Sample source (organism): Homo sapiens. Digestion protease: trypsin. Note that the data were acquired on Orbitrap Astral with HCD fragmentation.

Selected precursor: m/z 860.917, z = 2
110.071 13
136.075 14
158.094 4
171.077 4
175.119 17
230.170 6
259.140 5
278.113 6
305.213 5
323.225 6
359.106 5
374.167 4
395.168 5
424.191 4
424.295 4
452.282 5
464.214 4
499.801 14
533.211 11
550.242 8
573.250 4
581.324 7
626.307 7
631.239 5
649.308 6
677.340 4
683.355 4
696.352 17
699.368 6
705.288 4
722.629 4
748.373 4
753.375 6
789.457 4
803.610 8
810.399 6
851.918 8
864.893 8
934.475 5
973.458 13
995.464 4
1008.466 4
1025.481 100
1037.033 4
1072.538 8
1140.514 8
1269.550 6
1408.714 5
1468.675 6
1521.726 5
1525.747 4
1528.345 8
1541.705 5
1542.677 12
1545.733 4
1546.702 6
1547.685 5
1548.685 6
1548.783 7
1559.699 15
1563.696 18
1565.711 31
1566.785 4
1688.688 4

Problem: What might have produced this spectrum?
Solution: (tmtpro)-FEDGGYVVC(cam)NTR
Certainty: 99%

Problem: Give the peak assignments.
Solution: y1 at 175.119; y4 at 550.242; y5 at 649.308; y6 at 748.373; y9 at 1025.481; y10 at 1140.514; y11 at 1269.550; b1 at 452.282; b2 at 581.324; b3 at 696.352; b4 at 753.375; b5 at 810.399; b6 at 973.458; b7 at 1072.538; b11 at 1546.702; y1-NH3 at 158.094; y2-NH3 at 259.140; y4-NH3 at 533.211; y9-NH3 at 1008.466; precursor-H2O(2+) at 851.918; GGY internal at 278.113; Y immonium at 136.075; tag ion at 305.213

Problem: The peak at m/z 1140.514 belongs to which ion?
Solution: Identity of m/z 1140.514: y10 - the last 10 residues (DGGYVVCNTR), charge 1+.